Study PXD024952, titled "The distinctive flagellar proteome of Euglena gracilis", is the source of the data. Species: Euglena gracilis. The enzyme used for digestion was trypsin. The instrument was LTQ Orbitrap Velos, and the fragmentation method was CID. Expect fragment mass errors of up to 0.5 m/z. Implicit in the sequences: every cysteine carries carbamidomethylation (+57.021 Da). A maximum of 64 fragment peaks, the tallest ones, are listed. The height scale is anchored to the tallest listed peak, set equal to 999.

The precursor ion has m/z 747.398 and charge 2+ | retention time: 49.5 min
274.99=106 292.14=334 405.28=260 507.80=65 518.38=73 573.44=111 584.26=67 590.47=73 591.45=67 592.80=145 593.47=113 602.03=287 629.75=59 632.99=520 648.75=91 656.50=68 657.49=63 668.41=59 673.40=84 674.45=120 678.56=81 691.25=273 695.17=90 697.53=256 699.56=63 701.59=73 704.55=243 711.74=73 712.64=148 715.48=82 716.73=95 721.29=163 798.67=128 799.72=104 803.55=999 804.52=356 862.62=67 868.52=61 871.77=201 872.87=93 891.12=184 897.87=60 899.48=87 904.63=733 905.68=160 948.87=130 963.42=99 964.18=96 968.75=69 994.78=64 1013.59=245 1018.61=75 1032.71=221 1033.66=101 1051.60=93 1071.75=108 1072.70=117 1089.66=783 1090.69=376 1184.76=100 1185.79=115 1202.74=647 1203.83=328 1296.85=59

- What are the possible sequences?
  * YQIGQTPSTLMVR (0.99)

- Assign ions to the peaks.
  518.38 y4
803.55 y7
904.63 y8
1032.71 y9
1089.66 y10
1202.74 y11
602.03 y11^2
292.14 b2
590.47 b5
1184.76 y11-H2O
573.44 b5-NH3
673.40 b6-H2O
674.45 b6-NH3
405.28 y3 or b3
1072.70 b10-NH3 or y10-NH3
804.52 y7 isotope
905.68 y8 isotope
1033.66 y9 isotope
1090.69 y10 isotope
1203.83 y11 isotope

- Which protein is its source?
  malate synthase (MS-ICL, Q8LPA6), residues 175 to 187.